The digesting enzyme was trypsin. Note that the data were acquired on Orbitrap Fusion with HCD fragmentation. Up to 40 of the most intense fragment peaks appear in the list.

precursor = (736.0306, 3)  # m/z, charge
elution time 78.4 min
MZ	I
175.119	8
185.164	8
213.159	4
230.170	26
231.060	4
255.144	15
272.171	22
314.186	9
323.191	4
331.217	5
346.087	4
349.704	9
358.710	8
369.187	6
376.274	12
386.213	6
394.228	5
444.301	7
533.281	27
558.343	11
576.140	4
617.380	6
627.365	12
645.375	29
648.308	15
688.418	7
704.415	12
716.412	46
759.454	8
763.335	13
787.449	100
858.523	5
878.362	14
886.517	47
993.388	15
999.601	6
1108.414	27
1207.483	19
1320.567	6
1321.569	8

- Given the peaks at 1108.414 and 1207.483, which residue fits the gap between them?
  The residue matching the gap of 99.069 is valine (V), residue mass 99.068.

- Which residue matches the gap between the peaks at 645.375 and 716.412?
  The interval measures 71.037 and matches alanine (A), residue mass 71.037.

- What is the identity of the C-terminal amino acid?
  R (arginine).

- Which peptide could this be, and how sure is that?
  (tmt)-TLNSAAVIVDDDDDFNPR
Probability: 0.99

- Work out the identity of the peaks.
  175.119 y1 | 272.171 y2 | 386.213 y3 | 533.281 y4 | 648.308 y5 | 763.335 y6 | 878.362 y7 | 993.388 y8 | 1108.414 y9 | 1207.483 y10 | 1320.567 y11 | 331.217 b1 | 444.301 b2 | 558.343 b3 | 645.375 b4 | 716.412 b5 | 787.449 b6 | 886.517 b7 | 999.601 b8 | 255.144 y2-NH3 | 369.187 y3-NH3 | 627.365 b4-H2O | 617.380 a4 | 688.418 a5 | 759.454 a6 | 858.523 a7 | 185.164 int. VI-CO | 213.159 int. VI | 231.060 int. DD | 346.087 int. DDD | 230.170 tag ion | 1321.569 y11 iso1

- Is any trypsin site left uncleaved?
  None.

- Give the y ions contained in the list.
  y1, y2, y3, y4, y5, y6, y7, y8, y9, y10 and y11.

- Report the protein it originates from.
  Liquid facets-Related, isoform D (lqfR, Q8IN05), residues 370 to 387.